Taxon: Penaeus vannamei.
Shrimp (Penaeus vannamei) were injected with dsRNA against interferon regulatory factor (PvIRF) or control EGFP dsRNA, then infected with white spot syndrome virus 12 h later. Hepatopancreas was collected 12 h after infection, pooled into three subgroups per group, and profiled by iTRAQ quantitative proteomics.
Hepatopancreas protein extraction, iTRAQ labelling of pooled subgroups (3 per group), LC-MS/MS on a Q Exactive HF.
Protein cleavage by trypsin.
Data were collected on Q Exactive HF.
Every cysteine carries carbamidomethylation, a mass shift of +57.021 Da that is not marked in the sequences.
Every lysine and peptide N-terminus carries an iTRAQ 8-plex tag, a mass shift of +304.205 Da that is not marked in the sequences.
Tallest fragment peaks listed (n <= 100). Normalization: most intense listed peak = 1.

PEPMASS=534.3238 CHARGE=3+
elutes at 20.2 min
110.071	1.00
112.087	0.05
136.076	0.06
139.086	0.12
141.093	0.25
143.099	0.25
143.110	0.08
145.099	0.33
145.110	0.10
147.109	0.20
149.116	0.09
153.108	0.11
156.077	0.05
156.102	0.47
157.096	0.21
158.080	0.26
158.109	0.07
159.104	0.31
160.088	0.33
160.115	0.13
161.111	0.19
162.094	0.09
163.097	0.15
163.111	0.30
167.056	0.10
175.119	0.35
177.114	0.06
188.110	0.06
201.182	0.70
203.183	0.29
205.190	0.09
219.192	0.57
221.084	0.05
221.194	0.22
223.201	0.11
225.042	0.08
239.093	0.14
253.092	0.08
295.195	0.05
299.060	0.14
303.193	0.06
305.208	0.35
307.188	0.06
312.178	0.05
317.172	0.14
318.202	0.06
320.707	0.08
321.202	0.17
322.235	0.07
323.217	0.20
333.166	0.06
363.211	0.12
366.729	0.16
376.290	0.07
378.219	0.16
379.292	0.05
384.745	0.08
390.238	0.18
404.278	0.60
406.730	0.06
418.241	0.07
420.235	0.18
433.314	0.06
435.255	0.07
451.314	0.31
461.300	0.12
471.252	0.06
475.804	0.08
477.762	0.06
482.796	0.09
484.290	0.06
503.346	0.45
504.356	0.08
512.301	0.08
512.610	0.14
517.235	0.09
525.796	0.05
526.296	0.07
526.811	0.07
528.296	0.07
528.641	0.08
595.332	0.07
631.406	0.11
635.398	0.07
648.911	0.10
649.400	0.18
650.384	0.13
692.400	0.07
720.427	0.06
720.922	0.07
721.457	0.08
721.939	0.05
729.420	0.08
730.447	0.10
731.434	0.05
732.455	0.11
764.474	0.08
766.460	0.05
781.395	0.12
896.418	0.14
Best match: VVQHTPPSK
Confidence in the match: 95%
Other candidates: none found
Elemental formula: C58[13C]14H121N19[15N]2O19
Calculated mass: 1599.9558 Da
Error: -3.9 ppm
Cleavages seen: 6 of 8
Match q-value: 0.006
Source protein: Endoplasmic reticulum transmembrane helix translocase (C7M84_010866, A0A423T2X6)
Location: 348-356
Order taken from the database: H4-T5, P7-S8
Explained peaks: 110.07 [H immonium], 404.28 [b1], 503.35 [b2], 305.21 [tag ion], 451.31 [y1], 366.73 [y4 2+], 631.41 [b3], 732.46 [y4], 528.64 [p-NH3 3+], 435.26 [b5 2+], 635.40 [y3], 318.20 [y3 2+]